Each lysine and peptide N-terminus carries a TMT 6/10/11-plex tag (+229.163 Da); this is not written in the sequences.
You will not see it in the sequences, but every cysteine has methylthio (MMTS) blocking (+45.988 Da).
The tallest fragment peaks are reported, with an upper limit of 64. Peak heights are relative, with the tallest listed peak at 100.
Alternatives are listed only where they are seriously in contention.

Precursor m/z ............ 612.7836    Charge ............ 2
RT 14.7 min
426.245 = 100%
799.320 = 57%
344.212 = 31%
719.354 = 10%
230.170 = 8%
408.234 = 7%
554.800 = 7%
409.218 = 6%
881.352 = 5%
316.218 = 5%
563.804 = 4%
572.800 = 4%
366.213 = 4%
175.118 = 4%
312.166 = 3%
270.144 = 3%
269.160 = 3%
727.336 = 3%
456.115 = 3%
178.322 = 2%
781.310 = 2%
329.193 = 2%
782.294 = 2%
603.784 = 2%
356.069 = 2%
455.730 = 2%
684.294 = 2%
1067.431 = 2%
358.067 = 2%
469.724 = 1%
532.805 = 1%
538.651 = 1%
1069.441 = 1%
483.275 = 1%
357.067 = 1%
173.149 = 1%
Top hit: NPY[Phospho]DPPGR
Certainty: almost certain
Monoisotopic mass: 1223.5539 Da
Precursor mass error: -1.0 ppm
Matched intensity: 80%
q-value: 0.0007
Protein match: Titin (Ttn, A2ASS6)
Location: 21272-21279
Species: Mus musculus
Measured neutral mass: 1223.553 Da
Order not shown by the fragments: P2-Y3, P6-G7
What each peak is: y4 at 426.245, b4 at 799.320, b1 at 344.212, intact tag at 230.170, y4-18 at 408.234, y4-17 at 409.218, y7 at 881.352, a1 at 316.218, y1 at 175.118, y3-17 at 312.166, PY[Phospho]D internal at 456.115, b4-18 at 781.310, y3 at 329.193, b4-17 at 782.294, b3 at 684.294

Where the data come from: The material is from Mus musculus. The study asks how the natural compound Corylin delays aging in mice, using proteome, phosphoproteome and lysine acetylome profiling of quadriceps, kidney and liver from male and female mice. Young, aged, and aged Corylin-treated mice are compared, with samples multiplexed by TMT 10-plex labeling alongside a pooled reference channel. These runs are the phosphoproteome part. Sample details: strain: C57BL/6J; material: quadriceps muscle; extract: TiO2 phosphopeptide enrichment (acetyl-lysine flow-through); sex: female; mixed groups: young, aged, aged + Corylin, pooled reference. Enzymatic digestion was performed using trypsin. Acquisition was done on Orbitrap Fusion Lumos.